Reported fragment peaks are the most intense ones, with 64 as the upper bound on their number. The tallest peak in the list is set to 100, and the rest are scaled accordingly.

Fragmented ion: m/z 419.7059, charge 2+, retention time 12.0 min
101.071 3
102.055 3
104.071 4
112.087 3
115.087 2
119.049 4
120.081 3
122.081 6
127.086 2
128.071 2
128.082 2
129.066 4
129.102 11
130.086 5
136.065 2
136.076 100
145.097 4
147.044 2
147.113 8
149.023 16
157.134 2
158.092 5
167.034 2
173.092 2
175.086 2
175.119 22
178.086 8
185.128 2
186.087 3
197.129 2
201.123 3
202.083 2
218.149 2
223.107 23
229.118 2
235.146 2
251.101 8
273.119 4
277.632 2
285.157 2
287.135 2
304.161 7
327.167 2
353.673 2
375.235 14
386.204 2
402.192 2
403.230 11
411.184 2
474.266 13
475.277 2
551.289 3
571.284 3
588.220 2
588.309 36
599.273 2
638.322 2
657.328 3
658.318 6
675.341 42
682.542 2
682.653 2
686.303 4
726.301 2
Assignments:
175.119: y1
304.161: y2
403.230: y3
474.266: y4
588.309: y5
675.341: y6
251.101: b2
158.092: y1-NH3
287.135: y2-NH3
386.204: y3-NH3
571.284: y5-NH3
657.328: y6-H2O
658.318: y6-NH3
223.107: a2
186.087: internal NA
201.123: internal VE-CO
202.083: internal SN
229.118: internal VE
273.119: internal SNA
285.157: internal NAV
102.055: immonium E
112.087: immonium R-NH3
136.076: immonium Y
Potential peptides:
  YSNAVER (confidence 0.99)
Modifications: none
Share of listed intensity explained: 68%
Neutral mass: 837.397 Da

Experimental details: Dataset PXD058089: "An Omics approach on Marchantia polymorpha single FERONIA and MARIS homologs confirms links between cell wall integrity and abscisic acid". The sample was obtained from Marchantia polymorpha. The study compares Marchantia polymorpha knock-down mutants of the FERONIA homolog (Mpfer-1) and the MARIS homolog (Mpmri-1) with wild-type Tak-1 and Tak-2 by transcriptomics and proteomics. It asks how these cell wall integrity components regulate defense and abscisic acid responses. Recorded for this sample: run type: fraction series; material: thallus with rhizoids; pooled conditions: Tak-1, Tak-2, Mpfer-1, Mpmri-1; extract: strong cation exchange fractionation; fraction: SCX fraction 6. Proteins were digested with trypsin. MS instrument: Q Exactive Plus | fragmentation: HCD.